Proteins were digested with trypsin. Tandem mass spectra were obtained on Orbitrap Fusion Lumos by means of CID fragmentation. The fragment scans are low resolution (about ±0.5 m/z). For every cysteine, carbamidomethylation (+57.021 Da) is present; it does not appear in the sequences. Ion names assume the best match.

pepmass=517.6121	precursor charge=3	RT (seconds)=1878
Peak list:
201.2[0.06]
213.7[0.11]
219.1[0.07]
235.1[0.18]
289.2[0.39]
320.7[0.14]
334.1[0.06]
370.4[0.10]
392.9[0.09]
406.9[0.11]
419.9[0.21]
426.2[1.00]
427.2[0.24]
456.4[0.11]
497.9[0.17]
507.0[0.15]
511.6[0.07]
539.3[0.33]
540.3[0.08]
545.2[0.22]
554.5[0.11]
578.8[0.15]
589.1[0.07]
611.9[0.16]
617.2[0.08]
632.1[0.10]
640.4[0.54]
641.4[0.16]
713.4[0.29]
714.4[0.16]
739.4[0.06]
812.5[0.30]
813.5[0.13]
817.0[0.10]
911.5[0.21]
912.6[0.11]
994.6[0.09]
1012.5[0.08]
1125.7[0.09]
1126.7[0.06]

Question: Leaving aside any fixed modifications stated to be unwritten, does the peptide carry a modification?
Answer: No reportable modification.

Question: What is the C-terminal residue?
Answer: Arginine, R.

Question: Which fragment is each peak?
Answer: y3 at 289.2, y4 at 426.2, y4^2 at 213.7, y5 at 539.3, y6 at 640.4, y6^2 at 320.7, y7 at 739.4, y7^2 at 370.4, y8^2 at 419.9, b6 at 713.4, b7 at 812.5, b7^2 at 406.9, b8 at 911.5, b8^2 at 456.4, b9 at 1012.5, b9^2 at 507.0, b10 at 1125.7, b11^2 at 632.1, b9-H2O^2 at 497.9, b10-H2O^2 at 554.5, y4 13C at 427.2, y5 13C at 540.3, y6 13C at 641.4, b6 13C at 714.4, b7 13C at 813.5, b8 13C at 912.6, b10 13C at 1126.7

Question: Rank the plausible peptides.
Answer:
1. AWRPSDVVTIHGGR [0.99]